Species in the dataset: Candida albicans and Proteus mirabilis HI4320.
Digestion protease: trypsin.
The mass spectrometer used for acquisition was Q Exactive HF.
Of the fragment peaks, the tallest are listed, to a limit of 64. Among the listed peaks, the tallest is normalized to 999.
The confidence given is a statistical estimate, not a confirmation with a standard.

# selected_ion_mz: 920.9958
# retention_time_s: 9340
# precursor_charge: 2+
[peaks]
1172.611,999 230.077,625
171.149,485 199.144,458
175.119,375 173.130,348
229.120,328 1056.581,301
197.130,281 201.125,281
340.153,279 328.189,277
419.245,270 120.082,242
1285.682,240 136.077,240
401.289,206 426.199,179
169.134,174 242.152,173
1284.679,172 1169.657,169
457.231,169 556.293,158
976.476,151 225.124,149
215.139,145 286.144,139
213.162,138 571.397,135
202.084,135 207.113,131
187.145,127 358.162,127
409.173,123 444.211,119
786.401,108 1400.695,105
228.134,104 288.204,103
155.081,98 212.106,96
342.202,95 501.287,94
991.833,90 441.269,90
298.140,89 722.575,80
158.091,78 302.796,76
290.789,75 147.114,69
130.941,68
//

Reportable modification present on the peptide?
No.

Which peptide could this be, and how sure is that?
VVELDIPVNAGSIDMLR
Probability correct: 99%

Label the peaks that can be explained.
y1 +R: 175.119
y2 +L: 288.204
y3 +M: 419.245
y9: 976.476
y11 +PV: 1172.611
y12 +I: 1285.682
y13 +D: 1400.695
b2 +VV: 199.144
b3 +E: 328.189
b4 +L: 441.269
b5 +D: 556.293
y1-17: 158.091
a2: 171.149
int. VEL: 342.202
int. ELD: 358.162
int. VELD: 457.231

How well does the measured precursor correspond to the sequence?
Against the calculated m/z of 920.9955, the error is +0.3 ppm.

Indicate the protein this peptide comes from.
Diaminopimelate decarboxylase (lysA, B4EUS9, Proteus mirabilis), residues 105 to 121.

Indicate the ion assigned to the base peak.
The peak at m/z 1172.611 is assigned to y11, which represents the last 11 residues (PVNAGSIDMLR), charge 1+.

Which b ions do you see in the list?
b2, b3, b4 and b5.